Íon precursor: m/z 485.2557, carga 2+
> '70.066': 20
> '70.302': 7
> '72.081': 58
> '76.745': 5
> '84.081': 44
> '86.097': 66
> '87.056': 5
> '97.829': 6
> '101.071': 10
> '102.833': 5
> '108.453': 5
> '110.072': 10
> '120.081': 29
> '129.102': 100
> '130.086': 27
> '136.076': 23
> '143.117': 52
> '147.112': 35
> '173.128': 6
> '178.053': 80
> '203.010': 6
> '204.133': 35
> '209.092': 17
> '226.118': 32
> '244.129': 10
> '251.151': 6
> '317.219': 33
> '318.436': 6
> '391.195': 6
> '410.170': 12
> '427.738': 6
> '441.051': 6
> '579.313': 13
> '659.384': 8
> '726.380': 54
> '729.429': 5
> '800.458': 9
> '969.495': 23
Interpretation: DKFFDIGK
Certainty: 0.99
Mods: none
Intensity explained: 60%
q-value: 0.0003
From protein: Outer membrane protein, cobalt-zinc-cadmium efflux system (SAMN05444388_1216, A0A1M5VY65)
Matched peaks:
mz,ion
129.102,y1-H2O+
86.097,imm(L/I)
726.380,y6+
84.081,imm(K-NH3)
147.112,y1+
204.133,y2+
317.219,y3+
226.118,b2-H2O+
120.081,imm(F)
130.086,y1-NH3+
969.495,parent+
579.313,y5+
410.170,int(FFD)
244.129,b2+
427.738,y7++
391.195,b3+

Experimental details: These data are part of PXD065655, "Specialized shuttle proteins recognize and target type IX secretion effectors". Sample organism: Flavobacterium johnsoniae. Sample conditions: strain: CJ1827 (streptomycin-resistant derivative of ATCC 17061); material: cell lysate; medium: Casitone Yeast Extract (CYE); extract: anti-GFP co-immunoprecipitation after DSSO cross-linking. The protein sample was treated with trypsin for digestion. The peptides were measured on Q Exactive Plus. These are deconvoluted peaks, so an ion of higher charge, the precursor included, can appear at its 1+ m/z.